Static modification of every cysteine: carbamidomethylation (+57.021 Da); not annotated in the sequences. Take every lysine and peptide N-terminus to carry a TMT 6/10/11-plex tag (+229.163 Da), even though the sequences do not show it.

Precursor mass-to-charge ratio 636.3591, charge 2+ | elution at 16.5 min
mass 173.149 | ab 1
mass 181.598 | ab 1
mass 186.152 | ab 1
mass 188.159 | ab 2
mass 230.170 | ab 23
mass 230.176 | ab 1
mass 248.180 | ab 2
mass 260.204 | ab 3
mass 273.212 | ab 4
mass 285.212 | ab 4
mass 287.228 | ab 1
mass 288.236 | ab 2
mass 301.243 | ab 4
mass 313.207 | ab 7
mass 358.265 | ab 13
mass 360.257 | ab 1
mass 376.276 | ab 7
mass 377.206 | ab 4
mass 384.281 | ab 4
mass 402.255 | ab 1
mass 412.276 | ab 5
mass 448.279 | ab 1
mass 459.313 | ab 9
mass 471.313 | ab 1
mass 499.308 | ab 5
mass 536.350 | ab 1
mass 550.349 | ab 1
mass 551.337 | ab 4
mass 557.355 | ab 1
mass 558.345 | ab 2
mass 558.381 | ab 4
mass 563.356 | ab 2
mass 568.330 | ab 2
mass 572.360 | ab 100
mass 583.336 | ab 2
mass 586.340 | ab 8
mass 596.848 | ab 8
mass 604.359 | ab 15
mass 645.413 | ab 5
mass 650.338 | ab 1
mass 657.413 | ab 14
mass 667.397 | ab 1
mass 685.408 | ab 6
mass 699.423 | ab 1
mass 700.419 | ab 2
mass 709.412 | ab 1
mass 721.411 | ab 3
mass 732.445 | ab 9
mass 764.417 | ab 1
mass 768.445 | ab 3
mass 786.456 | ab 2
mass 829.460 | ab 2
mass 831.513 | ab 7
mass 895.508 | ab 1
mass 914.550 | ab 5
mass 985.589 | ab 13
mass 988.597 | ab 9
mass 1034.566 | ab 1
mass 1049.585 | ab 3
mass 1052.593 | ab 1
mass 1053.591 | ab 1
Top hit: M[+15.9949]VSSVM[+15.9949]K
Est. probability: 90%
Modified residues: oxidation on M1 and oxidation on M6
Calculated mass: 1270.7031 Da
Share of listed intensity explained: 35%
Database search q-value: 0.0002
What each peak is: 230.17 (cleaved tag) | 358.27 (y1-H2O) | 376.28 (y1) | 377.21 (b1) | 412.28 (b2-CH4SO) | 448.28 (a2) | 459.31 (y2-CH4SO) | 499.31 (b3-CH4SO) | 558.38 (y3-CH4SO) | 586.34 (b4-CH4SO) | 604.36 (precursor-CH4SO++) | 645.41 (y4-CH4SO) | 650.34 (b4) | 685.41 (b5-CH4SO) | 709.41 (y4) | 732.45 (y5-CH4SO) | 831.51 (y6-CH4SO) | 895.51 (y6)

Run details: Species: Rattus norvegicus. Conditions of this sample: material: whole brain. Proteolysis: trypsin. MS instrument: Orbitrap Fusion | fragmentation: HCD.